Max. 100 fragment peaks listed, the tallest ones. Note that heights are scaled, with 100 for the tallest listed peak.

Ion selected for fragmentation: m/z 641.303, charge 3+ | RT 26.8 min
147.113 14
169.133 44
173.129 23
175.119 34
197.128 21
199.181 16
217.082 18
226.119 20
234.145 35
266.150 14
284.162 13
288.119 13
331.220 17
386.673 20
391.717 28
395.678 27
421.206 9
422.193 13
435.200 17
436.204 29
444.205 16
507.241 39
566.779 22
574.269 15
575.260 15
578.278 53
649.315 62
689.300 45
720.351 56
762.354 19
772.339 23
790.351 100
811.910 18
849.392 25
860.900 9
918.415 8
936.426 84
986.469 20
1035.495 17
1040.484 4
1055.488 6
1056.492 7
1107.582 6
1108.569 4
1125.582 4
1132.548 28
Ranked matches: {"M(+15.99)RPSSNTPVSEAAAASDSK": 0.99}
PTMs: oxidation on M1; Elemental formula: C76H128N24O32S; Intensity explained: 80%; Bonds covered: 13 of 18; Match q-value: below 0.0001; Observed mass: 1920.887 Da; Order not shown by the fragments: M1-S5, S16-D17
Ions assigned: 147.113 y1, 169.133 PV-CO internal, 197.128 PV internal, 217.082 SE internal, 234.145 y2, 266.150 PVS-H2O internal, 284.162 PVS internal, 288.119 SEA internal, 386.673 b7-H2O 2+, 395.678 b7 2+, 435.200 b8-H2O 2+, 436.204 y4, 444.205 b8 2+, 507.241 y5, 566.779 y12 2+, 575.260 b5, 578.278 y6, 649.315 y7, 689.300 b6, 720.351 y8, 762.354 a7, 772.339 b7-H2O, 790.351 b7, 849.392 y9, 918.415 y10-H2O, 936.426 y10, 986.469 b9, 1035.495 y11, 1055.488 b10-H2O, 1056.492 b10-H2O iso1, 1132.548 y12

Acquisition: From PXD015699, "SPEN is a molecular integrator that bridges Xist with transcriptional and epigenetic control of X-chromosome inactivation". The material is from Mus musculus. Conditions of this sample: material: nuclear extract; extract: GFP-trap immunoprecipitate. Protease for the digest: trypsin. Which instrument and fragmentation? Q Exactive HF-X and HCD.